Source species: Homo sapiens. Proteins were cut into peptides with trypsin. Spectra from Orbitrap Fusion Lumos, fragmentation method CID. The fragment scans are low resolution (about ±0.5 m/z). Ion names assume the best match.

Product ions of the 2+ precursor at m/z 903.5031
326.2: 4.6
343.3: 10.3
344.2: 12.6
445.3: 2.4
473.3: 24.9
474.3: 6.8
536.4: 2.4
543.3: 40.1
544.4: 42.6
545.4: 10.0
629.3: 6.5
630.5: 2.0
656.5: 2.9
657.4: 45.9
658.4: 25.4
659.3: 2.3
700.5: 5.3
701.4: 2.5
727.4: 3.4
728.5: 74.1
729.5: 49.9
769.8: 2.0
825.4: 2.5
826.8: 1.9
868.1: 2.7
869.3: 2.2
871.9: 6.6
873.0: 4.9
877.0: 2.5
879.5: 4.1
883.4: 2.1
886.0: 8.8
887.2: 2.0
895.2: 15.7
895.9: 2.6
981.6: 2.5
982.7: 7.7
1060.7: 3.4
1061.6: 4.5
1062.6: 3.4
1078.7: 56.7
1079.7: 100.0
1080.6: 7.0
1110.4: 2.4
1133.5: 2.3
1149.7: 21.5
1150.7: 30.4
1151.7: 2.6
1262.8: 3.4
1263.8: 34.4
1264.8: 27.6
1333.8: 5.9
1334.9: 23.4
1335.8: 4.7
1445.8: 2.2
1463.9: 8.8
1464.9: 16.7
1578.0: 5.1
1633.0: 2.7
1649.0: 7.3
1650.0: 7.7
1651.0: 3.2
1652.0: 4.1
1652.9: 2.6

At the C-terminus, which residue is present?
Arginine, written R.

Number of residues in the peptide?
Residue count: 15.

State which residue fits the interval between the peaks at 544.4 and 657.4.
Gap 113.0: leucine or isoleucine (L/I), residue mass 113.1.

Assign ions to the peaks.
326.2 (y3-17); 343.3 (y3); 344.2 (b1); 445.3 (a2); 473.3 (b2); 474.3 (b2 iso1); 543.3 (y5); 544.4 (b3); 545.4 (b3 iso1); 657.4 (b4); 658.4 (y6); 659.3 (y6 iso1); 700.5 (a5); 728.5 (b5); 981.6 (y9); 1060.7 (y10-18); 1061.6 (y10-17); 1062.6 (y10-17 iso1); 1078.7 (y10); 1149.7 (y11); 1262.8 (y12); 1263.8 (b10); 1264.8 (b10 iso1); 1333.8 (y13); 1334.9 (b11); 1335.8 (b11 iso1); 1463.9 (b12)

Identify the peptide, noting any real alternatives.
(+229.16)-NEALAPPLLDAEPAR, probability 0.99

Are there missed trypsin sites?
It has none.

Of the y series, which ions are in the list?
y3, y5, y6, y9, y10, y11, y12 and y13.

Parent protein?
Alpha-1,6-mannosyl-glycoprotein 2-beta-N-acetylglucosaminyltransferase (MGAT2, Q10469), residues 34 to 48.